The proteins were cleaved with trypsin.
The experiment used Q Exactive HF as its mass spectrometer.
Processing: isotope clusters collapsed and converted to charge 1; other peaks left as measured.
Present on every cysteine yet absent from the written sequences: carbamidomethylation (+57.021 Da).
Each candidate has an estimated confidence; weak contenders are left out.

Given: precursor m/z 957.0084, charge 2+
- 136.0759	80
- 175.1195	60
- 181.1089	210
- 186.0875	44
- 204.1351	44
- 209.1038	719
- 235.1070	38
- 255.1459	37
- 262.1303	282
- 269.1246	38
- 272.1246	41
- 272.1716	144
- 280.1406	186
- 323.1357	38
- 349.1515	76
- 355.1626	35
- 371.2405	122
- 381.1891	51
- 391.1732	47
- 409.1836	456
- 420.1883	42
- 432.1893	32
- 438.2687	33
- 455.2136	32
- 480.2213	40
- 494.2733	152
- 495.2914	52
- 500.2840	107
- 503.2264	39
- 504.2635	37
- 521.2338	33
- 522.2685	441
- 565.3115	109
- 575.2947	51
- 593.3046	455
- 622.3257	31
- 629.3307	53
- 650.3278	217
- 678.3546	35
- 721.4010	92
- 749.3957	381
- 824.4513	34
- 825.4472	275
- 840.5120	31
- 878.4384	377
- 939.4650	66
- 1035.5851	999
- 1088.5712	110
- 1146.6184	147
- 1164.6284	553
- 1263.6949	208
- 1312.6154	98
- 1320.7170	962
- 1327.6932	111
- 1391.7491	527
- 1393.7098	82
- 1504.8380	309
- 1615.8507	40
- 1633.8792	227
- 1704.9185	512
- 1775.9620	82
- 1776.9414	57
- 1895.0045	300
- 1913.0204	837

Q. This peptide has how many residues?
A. Residues: 18.

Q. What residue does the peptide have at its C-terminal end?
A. Arginine [R].

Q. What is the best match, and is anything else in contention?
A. HAAELAGVEPLPVEEVPR
Confidence: firm

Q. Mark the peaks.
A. 175.1195 is y1 +R, 272.1716 is y2 +P, 371.2405 is y3 +V, 500.2840 is y4 +E, 629.3307 is y5 +E, 825.4472 is y7 +PV, 1035.5851 is y9 +PL, 1164.6284 is y10 +E, 1263.6949 is y11 +V, 1320.7170 is y12 +G, 1391.7491 is y13 +A, 1504.8380 is y14 +L, 1633.8792 is y15 +E, 1704.9185 is y16 +A, 1775.9620 is y17 +A, 209.1038 is b2 +HA, 280.1406 is b3 +A, 409.1836 is b4 +E, 522.2685 is b5 +L, 593.3046 is b6 +A, 650.3278 is b7 +G, 749.3957 is b8 +V, 878.4384 is b9 +E, 1088.5712 is b11 +PL, 255.1459 is y2-17, 1146.6184 is y10-18, 262.1303 is b3-18, 391.1732 is b4-18, 575.2947 is b6-18, 181.1089 is a2, 381.1891 is a4, 494.2733 is a5, 565.3115 is a6, 721.4010 is a8, 1913.0204 is prec, 272.1246 is int AAE, 455.2136 is int PVEE

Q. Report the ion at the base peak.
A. The ion y9 gives the peak at m/z 1035.5851; it corresponds to the last 9 residues (PLPVEEVPR), charge 1+.